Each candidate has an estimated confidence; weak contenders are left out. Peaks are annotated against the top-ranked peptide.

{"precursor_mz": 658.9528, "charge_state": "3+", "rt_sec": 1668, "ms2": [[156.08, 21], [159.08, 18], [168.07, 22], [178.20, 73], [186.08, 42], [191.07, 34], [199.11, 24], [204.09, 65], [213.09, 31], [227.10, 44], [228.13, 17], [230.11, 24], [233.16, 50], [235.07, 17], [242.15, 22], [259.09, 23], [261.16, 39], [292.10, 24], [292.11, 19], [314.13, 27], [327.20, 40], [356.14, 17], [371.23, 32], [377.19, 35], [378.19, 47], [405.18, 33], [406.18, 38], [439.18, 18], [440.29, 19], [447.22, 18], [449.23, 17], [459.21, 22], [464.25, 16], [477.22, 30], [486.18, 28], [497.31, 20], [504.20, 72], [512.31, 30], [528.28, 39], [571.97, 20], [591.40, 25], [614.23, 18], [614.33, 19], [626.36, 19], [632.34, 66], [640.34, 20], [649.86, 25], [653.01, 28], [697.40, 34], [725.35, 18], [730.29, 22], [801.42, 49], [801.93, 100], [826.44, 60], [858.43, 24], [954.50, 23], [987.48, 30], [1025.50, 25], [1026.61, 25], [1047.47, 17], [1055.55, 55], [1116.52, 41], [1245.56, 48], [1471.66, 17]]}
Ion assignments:
- y2, 191.07
- b2, 199.11
- y3, 292.11
- int. PDT, 314.13
- int. PEE, 356.14
- int. PEPD, 439.18
- b5, 464.25
- y5-H2O, 486.18
- y5, 504.20
- int. PEEEE, 614.23
- b7-H2O, 614.33
- b7, 632.34
- y7, 730.29
- b9, 858.43
- b10, 987.48
- b11, 1116.52
- b12, 1245.56
- b14, 1471.66
Best hit: TPPPAPAPEEEEPEPDTGD (99%)
PTMs: none; Elemental formula: C84H123N19O36; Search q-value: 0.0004; Species: Physcomitrium patens; Measured neutral mass: 1973.837 Da; Residues the ladder does not order: T1-P2, P3-A5, P6-A7, P8-E9, P13-E14, P15-D16, G18-D19

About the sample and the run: Sample from Physcomitrium patens. Endogenous peptide extraction as described previously; LC-MS/MS on a Q Exactive HF. Experimental condition: material: gametophore; extract: endogenous peptides. Protease digestion: not performed. Instrument = Q Exactive HF; fragmentation = HCD.